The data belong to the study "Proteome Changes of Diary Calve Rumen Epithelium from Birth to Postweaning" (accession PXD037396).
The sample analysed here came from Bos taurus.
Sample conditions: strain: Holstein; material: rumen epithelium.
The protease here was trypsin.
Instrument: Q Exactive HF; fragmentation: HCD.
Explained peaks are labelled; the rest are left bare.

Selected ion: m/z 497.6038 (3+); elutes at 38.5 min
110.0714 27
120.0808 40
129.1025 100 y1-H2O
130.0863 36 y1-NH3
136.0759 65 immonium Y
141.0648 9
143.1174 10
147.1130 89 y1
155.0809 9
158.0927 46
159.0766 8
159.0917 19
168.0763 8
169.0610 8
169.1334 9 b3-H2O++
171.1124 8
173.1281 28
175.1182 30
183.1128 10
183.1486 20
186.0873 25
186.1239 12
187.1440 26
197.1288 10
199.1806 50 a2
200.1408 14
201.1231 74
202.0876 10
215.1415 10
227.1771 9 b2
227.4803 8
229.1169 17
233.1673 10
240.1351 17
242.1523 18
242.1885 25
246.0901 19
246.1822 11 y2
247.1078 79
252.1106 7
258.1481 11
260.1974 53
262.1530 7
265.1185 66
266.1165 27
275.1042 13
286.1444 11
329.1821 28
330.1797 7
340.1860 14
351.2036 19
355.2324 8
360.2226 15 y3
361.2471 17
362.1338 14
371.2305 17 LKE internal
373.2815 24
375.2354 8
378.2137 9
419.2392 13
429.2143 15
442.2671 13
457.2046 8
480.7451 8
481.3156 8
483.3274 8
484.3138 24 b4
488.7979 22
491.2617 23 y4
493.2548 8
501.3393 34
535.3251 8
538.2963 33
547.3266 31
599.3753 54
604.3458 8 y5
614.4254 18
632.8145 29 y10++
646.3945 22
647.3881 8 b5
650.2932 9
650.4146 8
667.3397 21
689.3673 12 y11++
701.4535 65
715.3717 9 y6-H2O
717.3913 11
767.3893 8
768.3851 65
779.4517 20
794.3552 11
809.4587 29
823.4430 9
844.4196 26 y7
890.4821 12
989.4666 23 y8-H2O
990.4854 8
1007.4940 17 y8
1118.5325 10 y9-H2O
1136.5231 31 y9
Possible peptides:
1. LLKEYQ[Ammonia-loss]ELMNVK [medium]